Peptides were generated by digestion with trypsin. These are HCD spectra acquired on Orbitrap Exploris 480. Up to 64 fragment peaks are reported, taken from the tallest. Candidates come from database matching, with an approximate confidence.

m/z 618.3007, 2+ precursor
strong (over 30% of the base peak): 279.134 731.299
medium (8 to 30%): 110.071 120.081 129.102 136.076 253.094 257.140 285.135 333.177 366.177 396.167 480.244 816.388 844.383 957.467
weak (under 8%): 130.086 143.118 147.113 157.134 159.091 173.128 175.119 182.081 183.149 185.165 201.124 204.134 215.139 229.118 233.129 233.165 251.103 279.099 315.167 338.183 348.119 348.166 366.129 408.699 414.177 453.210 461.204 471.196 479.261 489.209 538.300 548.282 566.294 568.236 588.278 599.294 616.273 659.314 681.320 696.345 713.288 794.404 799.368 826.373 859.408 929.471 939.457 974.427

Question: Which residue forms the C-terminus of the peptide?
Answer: It is tyrosine (Y).

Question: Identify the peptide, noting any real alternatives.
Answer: YDSIHDILPY (prob. 99%)

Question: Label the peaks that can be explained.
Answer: y2 at 279.134 | b6 at 731.299 | b7 at 844.383 | Imm-H at 110.071 | Imm-Y at 136.076 | int HD at 253.094 | a7 at 816.388 | int IHD at 366.177 | b8 at 957.467 | int DSIH at 453.210 | b7-H2O at 826.373 | b5 at 616.273 | y8++ at 479.261 | b6-H2O at 713.288 | a5 at 588.278 | int SI at 201.124 | b3 at 366.129 | a8 at 929.471 | b2 at 279.099 | int SIH at 338.183 | int DI at 229.118 | y1 at 182.081 | b8-H2O at 939.457 | a2 at 251.103 | b3-H2O at 348.119 | int SI-CO at 173.128 | b4-H2O at 461.204

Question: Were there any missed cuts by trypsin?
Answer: No missed cleavages.

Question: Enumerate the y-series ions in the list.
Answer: y1, y2 and y8.